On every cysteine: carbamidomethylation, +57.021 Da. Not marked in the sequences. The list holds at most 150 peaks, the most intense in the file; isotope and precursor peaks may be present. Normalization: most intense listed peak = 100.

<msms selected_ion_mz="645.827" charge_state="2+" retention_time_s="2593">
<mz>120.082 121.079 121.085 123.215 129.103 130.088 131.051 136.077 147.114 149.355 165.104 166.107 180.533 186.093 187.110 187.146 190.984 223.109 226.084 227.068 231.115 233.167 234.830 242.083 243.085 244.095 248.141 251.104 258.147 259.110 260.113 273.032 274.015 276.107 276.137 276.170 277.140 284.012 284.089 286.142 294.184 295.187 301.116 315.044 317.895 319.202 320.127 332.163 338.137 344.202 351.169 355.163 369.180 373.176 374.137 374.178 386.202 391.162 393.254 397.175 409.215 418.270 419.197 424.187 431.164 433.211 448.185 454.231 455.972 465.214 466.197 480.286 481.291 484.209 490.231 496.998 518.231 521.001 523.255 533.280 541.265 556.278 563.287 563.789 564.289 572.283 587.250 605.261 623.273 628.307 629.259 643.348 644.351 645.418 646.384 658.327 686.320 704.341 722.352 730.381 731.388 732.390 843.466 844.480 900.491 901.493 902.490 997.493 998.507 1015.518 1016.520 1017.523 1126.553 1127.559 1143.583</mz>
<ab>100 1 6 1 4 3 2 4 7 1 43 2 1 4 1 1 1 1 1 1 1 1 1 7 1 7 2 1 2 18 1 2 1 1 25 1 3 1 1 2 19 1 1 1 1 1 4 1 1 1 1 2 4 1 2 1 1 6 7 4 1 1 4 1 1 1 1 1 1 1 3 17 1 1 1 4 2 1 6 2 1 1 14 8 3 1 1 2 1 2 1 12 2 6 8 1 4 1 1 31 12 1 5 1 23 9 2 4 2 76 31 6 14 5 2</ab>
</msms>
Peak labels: 147.114 is y1; 294.184 is y2; 393.254 is y3; 480.286 is y4; 643.348 is y5; 730.381 is y6; 843.466 is y7; 900.491 is y8; 1015.518 is y9; 1143.583 is y10; 572.283 is y10^2; 276.137 is b2; 391.162 is b3; 448.185 is b4; 129.103 is y1-H2O; 130.088 is y1-NH3; 997.493 is y9-H2O; 1126.553 is y10-NH3; 563.287 is y10-H2O^2; 259.110 is b2-NH3; 374.137 is b3-NH3; 431.164 is b4-NH3; 248.141 is a2; 187.110 is internal SV; 223.109 is internal SY-CO; 244.095 is internal QD; 251.104 is internal SY; 258.147 is internal GLS; 286.142 is internal DGL; 301.116 is internal QDG; 320.127 is internal SYS-H2O; 338.137 is internal SYS; 373.176 is internal DGLS; 120.082 is F immonium; 136.077 is Y immonium; 121.085 is F immonium 13C; 260.113 is b2-NH3 13C; 277.140 is b2 13C; 295.187 is y2 13C; 481.291 is y4 13C; 563.789 is y10-H2O^2 13C; 564.289 is y10-H2O^2 13C2; 644.351 is y5 13C; 731.388 is y6 13C; 732.390 is y6 13C2; 901.493 is y8 13C; 902.490 is y8 13C2; 1016.520 is y9 13C; 1017.523 is y9 13C2; 1127.559 is y10-NH3 13C
Candidates: {"FQDGLSYSVFK": "confident, 99%"}
PTMs: none
Formula: C61H87N13O18
Monoisotopic mass: 1289.6292 Da
Intensity explained: 77%
Bonds covered: 10 of 10
Protein's organism: Homo sapiens
Precursor neutral mass: 1289.639 Da
Order taken from the database: none

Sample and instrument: Organism: Homo sapiens. Fragmentation technique: HCD.